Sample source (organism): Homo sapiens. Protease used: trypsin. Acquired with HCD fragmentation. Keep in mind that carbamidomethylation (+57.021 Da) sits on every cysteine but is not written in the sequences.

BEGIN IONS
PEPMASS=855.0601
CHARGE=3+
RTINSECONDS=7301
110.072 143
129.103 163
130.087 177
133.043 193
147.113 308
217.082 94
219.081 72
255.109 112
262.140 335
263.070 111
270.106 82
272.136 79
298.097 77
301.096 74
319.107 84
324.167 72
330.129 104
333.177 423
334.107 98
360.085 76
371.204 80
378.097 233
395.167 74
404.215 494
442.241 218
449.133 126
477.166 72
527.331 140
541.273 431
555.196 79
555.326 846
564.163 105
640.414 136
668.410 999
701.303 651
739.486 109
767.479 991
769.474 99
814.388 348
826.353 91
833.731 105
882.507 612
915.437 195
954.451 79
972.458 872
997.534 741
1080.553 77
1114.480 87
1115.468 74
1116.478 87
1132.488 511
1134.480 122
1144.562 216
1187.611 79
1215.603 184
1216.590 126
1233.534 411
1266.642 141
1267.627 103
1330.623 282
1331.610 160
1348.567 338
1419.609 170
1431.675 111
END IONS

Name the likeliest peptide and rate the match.
DRVAILVDDM(+15.99)ADTCGTICHAADK
ID confidence: 99%

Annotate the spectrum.
147.11: y(1); 262.14: y(2); 333.18: y(3); 404.22: y(4); 541.27: y(5); 701.30: y(6); 814.39: y(7); 915.44: y(8); 972.46: y(9); 1132.49: y(10); 1233.53: y(11); 1348.57: y(12); 1419.61: y(13); 272.14: b(2); 371.20: b(3); 442.24: b(4); 555.33: b(5); 668.41: b(6); 767.48: b(7); 882.51: b(8); 997.53: b(9); 1144.56: b(10); 1215.60: b(11); 1330.62: b(12); 1431.68: b(13); 129.10: y(1)-H2O; 130.09: y(1)-NH3; 954.45: y(9)-H2O; 1114.48: y(10)-H2O; 1115.47: y(10)-NH3; 255.11: b(2)-NH3; 1266.64: b(12)-CH4SO; 527.33: a(5); 640.41: a(6); 739.49: a(7); 1187.61: a(11); 833.73: precursor-CH4SO 3+; 217.08: internal DT; 219.08: internal M(+15.99)A; 263.07: internal DM(+15.99); 298.10: internal CH; 301.10: internal TCG-H2O; 319.11: internal TCG; 330.13: internal VDD; 334.11: internal DM(+15.99)A; 378.10: internal DDM(+15.99); 395.17: internal HAAD; 449.13: internal DDM(+15.99)A; 477.17: internal VDDM(+15.99); 110.07: immonium H; 133.04: immonium C(cam); 1116.48: y(10)-NH3 M+1